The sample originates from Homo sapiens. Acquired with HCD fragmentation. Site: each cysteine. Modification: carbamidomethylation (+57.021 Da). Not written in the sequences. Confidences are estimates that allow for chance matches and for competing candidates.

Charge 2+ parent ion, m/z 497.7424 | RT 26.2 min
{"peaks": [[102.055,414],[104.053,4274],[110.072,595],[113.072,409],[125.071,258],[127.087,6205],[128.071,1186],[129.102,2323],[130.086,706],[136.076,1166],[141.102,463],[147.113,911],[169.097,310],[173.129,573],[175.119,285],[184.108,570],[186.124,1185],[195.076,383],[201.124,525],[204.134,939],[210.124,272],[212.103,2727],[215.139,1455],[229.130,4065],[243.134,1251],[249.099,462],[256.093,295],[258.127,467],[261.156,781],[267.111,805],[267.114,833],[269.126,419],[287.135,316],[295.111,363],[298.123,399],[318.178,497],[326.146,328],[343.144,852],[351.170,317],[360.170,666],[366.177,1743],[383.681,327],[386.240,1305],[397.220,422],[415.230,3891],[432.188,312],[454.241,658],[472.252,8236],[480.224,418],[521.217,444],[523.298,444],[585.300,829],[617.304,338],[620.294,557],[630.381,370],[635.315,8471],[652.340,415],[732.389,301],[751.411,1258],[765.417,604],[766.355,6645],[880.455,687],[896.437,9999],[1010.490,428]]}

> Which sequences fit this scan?
(carb)-GKMYGPGGGK (98%)

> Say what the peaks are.
104.053 Imm-M, 129.102 y1-H2O+, 130.086 y1-NH3+, 136.076 Imm-Y, 147.113 y1+, 186.124 y2-H2O+, 204.134 y2+, 212.103 b2-NH3+, 229.130 b2+, 261.156 y3+, 267.114 internal-MY-CO, 269.126 internal-GPGG, 295.111 internal-MY, 318.178 y4+, 343.144 b3-NH3+, 360.170 b3+, 383.681 y8++, 415.230 y5+, 472.252 y6+, 480.224 internal-KMYG, 635.315 y7+, 766.355 y8+

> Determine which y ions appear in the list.
y1, y2, y3, y4, y5, y6, y7 and y8.

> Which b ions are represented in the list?
b2 and b3.